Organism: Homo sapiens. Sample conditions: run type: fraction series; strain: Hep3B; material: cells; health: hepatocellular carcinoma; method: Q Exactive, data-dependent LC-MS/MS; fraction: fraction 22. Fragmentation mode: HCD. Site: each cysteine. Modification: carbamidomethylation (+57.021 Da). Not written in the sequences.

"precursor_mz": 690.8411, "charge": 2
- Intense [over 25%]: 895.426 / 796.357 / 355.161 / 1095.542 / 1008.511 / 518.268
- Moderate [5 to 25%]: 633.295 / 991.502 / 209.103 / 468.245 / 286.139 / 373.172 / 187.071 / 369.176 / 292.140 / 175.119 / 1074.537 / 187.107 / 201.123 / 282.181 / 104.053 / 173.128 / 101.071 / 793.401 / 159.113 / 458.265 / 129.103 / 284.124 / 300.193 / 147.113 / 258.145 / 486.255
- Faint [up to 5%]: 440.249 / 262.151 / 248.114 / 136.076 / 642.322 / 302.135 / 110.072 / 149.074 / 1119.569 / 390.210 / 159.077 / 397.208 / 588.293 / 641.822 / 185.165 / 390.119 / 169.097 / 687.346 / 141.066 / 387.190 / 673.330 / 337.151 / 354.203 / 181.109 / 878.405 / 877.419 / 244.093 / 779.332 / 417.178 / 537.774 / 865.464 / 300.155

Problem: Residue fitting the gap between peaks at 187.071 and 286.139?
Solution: With a residue mass of 99.068, valine (V) matches the gap of 99.068.

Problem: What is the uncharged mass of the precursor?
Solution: The value is 1379.668 Da, the product of (m/z − 1.00728) and 2.

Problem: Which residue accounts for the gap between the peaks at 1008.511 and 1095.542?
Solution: Spacing 87.031 -> serine (S), residue mass 87.032.

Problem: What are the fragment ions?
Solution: y7 at 895.43, y6 at 796.36, b4-H2O at 355.16, y9 at 1095.54, y8 at 1008.51, y4 at 518.27, y5 at 633.30, b5-H2O at 468.25, b3 at 286.14, b4 at 373.17, b2 at 187.07, y1 at 175.12, int VS at 187.11, int SI at 201.12, int VSI-H2O at 282.18, int SI-CO at 173.13, imm Q at 101.07, int VS-CO at 159.11, int DVS-H2O at 284.12, int VSI at 300.19, a3 at 258.15, b5 at 486.26, y2 at 262.15, imm Y at 136.08, int DVS at 302.14, y3 at 390.21, a2 at 159.08, int VS-H2O at 169.10, y7-NH3 at 878.41, y7-H2O at 877.42, int DQ at 244.09, y6-NH3 at 779.33

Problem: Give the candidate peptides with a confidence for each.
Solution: ADVSIVYDQQSR
Confidence in the match: 99%

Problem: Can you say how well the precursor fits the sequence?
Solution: Error -0.3 ppm vs. calculated m/z 690.8413.